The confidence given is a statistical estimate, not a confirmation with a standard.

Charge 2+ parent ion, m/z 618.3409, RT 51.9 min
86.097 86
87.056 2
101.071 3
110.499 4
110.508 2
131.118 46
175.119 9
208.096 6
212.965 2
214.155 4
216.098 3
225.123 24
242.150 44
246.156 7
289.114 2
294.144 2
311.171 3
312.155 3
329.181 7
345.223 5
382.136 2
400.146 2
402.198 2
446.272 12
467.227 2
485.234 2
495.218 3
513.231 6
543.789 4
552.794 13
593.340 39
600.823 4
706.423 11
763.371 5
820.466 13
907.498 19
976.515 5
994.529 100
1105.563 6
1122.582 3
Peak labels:
- y1, 175.12
- y2, 246.16
- y3, 345.22
- y4, 446.27
- y5, 593.34
- y6, 706.42
- y7, 820.47
- y8, 907.50
- y9, 994.53
- y10, 1122.58
- b2, 242.15
- b3, 329.18
- y9-H2O, 976.52
- y10-NH3, 1105.56
- y10-H2O++, 552.79
- b2-NH3, 225.12
- b3-H2O, 311.17
- b3-NH3, 312.16
- b5-NH3, 513.23
- a2, 214.16
- internal QS, 216.10
- internal SSN, 289.11
- internal SSNI, 402.20
- immonium L/I, 86.10
- immonium N, 87.06
- immonium Q, 101.07
First choice: LQSSNIFTVAR (0.99)
Mods: none
Calculated monoisotopic mass: 1234.6670 Da
Cleavages seen: 10 of 10
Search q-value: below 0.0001
Observed mass: 1234.667 Da

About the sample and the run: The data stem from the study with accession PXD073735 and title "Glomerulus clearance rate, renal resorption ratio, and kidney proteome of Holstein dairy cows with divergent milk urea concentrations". Sample origin: Bos taurus. Proteolysis was carried out with trypsin. Data acquired on Q Exactive HF.